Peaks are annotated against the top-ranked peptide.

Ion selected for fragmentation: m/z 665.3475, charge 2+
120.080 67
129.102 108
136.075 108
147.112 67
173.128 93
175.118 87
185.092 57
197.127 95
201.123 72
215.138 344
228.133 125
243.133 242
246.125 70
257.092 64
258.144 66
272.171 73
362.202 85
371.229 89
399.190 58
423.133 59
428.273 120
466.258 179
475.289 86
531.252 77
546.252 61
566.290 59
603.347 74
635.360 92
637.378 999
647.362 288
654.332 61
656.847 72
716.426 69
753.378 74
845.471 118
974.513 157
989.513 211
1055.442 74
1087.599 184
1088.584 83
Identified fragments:
175.118  y1
272.171  y2
428.273  y3
466.258  y8^2
185.092  b2
399.190  b4
546.252  b5
654.332  y6-NH3
120.080  F immonium
Possible sequences:
#1 SPVDFLAGDRPR	0.99
Modified residues: none | Calculated mass: 1328.6837 Da | Mass error: -2.4 ppm | Bonds covered: 6 of 11 | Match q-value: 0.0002 | From protein: Receptor for retinol uptake STRA6 (STRA6, Q9BX79) | Taxon: Homo sapiens | Termini: one end was not made by the enzyme | Residues the ladder does not order: S1-P2, V3-D4, L6-D9

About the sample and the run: The analysed material came from Homo sapiens. Recorded for this sample: material: retinal pigment epithelium, organelle-enriched fraction; clinical group: early AMD (Minnesota Grading System stage 2). Protease for the digest: trypsin. The instrument used was Orbitrap Fusion Lumos.